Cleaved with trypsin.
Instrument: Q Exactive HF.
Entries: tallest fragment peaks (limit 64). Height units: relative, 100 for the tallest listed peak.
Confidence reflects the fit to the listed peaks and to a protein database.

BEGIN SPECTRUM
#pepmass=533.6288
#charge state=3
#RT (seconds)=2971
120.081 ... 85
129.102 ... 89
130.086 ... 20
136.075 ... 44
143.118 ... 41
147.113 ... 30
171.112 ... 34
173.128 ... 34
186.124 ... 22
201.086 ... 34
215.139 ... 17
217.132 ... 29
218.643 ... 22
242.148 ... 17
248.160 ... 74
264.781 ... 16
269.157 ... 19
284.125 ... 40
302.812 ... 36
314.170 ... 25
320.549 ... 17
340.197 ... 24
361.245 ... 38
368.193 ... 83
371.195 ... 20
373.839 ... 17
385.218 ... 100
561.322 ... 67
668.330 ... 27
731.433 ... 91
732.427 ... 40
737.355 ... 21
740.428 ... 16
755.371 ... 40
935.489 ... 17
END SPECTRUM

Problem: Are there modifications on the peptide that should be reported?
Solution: None.

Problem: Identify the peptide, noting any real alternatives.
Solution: KAANPADSLGLAELTK
Estimated confidence: 0.99

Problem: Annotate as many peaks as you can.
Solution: y1-H2O = 129.102, y1-NH3 = 130.086, int LG-CO = 143.118, y1 = 147.113, int LG = 171.112, int AE = 201.086, int LT = 215.139, int GLA = 242.148, y2 = 248.160, int PAD = 284.125, int LAE = 314.170, y3 = 361.245, b4-NH3 = 368.193, int GLAE = 371.195, b4 = 385.218, y5 = 561.322, b7 = 668.330, y7 = 731.433, b8-H2O = 737.355, b8 = 755.371